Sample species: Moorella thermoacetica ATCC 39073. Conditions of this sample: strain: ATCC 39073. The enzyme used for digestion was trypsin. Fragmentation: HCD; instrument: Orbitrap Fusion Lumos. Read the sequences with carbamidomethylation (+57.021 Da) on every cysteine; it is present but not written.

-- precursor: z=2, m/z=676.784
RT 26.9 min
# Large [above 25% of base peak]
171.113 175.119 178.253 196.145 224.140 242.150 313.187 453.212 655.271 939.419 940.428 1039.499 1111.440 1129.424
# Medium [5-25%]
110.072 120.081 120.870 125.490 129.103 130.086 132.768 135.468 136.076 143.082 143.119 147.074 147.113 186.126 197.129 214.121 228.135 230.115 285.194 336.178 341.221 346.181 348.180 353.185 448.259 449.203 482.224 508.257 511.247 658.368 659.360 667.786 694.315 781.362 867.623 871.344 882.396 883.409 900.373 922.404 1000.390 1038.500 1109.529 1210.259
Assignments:
mz,ion
136.076,Imm-Y
175.119,y1
224.140,b2-H2O
242.150,b2
353.185,b3
453.212,y3
482.224,b4
655.271,y5
667.786,precursor-H2O++
871.344,y7
900.373,b8
1000.390,y8
1111.440,y9
Likeliest peptide: QIE[-18.0106]ETDSDYDR
Reliability: probable
Modifications: dehydration on E3
Elemental formula: C55H81N15O25
Explained intensity: 26%
Order not shown by the fragments: Q1-I2, T5-D6, S7-D8, Y9-D10